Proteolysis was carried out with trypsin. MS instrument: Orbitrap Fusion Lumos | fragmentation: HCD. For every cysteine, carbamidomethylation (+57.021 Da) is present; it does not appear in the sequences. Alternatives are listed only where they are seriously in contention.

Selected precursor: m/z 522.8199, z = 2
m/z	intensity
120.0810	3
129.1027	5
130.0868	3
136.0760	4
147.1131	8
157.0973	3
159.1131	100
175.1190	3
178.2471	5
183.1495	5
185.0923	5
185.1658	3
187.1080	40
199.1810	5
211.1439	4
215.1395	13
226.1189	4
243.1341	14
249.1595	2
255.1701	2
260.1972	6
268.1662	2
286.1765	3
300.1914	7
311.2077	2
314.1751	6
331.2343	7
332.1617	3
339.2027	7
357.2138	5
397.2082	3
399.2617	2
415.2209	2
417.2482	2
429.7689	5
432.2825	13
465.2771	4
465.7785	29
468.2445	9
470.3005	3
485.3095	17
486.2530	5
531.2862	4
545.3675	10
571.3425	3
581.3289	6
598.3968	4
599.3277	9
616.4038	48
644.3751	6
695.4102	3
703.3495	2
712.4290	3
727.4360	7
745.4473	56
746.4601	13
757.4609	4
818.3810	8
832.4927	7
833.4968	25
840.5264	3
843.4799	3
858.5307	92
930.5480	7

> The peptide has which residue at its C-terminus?
K, lysine.

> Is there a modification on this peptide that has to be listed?
None to report.

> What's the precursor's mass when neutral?
(m/z − 1.00728) × 2 = 1043.625 Da.

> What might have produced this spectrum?
SVLEALTAIK, probability 99%

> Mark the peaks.
147.1131 -> y1; 260.1972 -> y2; 331.2343 -> y3; 432.2825 -> y4; 545.3675 -> y5; 616.4038 -> y6; 745.4473 -> y7; 858.5307 -> y8; 429.7689 -> y8 2+; 187.1080 -> b2; 300.1914 -> b3; 129.1027 -> y1-H2O; 130.0868 -> y1-NH3; 598.3968 -> y6-H2O; 727.4360 -> y7-H2O; 840.5264 -> y8-H2O; 470.3005 -> y9-H2O 2+; 159.1131 -> a2; 215.1395 -> internal-LT; 243.1341 -> internal-LE; 268.1662 -> internal-ALT-H2O; 286.1765 -> internal-ALT; 357.2138 -> internal-ALTA; 399.2617 -> internal-LTAI; 415.2209 -> internal-EALT

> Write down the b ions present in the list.
b2 and b3.